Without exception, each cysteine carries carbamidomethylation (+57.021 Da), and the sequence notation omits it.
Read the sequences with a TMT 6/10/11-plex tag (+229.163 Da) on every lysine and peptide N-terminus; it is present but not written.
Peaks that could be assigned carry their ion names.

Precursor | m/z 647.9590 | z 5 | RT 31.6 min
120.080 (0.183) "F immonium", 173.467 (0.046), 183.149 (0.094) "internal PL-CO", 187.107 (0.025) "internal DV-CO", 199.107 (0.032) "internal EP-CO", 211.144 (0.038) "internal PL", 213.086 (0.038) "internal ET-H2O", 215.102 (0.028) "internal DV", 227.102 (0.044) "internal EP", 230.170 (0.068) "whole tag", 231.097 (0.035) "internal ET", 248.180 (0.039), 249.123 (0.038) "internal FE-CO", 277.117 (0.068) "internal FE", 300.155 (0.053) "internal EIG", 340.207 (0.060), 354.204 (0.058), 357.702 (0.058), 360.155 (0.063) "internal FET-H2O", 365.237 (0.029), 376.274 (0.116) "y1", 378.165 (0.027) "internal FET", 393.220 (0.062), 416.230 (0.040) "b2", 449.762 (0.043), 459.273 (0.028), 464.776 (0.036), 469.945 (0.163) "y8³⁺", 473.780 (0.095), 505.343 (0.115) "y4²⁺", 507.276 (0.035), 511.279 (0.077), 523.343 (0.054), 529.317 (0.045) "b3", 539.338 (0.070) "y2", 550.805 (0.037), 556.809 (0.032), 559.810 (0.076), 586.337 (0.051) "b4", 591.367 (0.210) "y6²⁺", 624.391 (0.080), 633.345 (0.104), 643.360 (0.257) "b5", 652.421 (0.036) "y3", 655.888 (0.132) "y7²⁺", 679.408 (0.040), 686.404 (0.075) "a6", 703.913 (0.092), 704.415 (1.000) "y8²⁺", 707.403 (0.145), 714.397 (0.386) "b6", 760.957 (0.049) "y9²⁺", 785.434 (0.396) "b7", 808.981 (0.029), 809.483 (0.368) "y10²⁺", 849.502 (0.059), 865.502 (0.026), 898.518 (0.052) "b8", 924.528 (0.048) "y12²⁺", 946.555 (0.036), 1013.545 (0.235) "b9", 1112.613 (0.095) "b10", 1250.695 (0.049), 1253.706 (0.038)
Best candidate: GEIGGAALDVFETEPLPEGDKLYK 0.99
Modified residues: only the fixed ones; Formula: C139[13C]12H238N29[15N]3O45; Calculated monoisotopic mass: 3234.7632 Da; Error: -1.4 ppm; Intensity explained: 75%; Protein match: D-isomer specific 2-hydroxyacid dehydrogenase NAD-binding domain-containing protein (CTHT_0064520, G0SEP8); Protein's organism: Chaetomium thermophilum

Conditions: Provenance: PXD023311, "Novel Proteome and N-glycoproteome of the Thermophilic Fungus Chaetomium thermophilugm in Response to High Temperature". This sample is of Thermochaetoides thermophila origin. Sample details: strain: CGMCC 3.17990; material: mycelium; medium: CCM medium; time: 3 days growth; temperature: 30, 50 and 55 °C mixed in one TMT set; fraction: 13. Proteolysis was carried out with trypsin. Run on Q Exactive Plus, fragmented with HCD.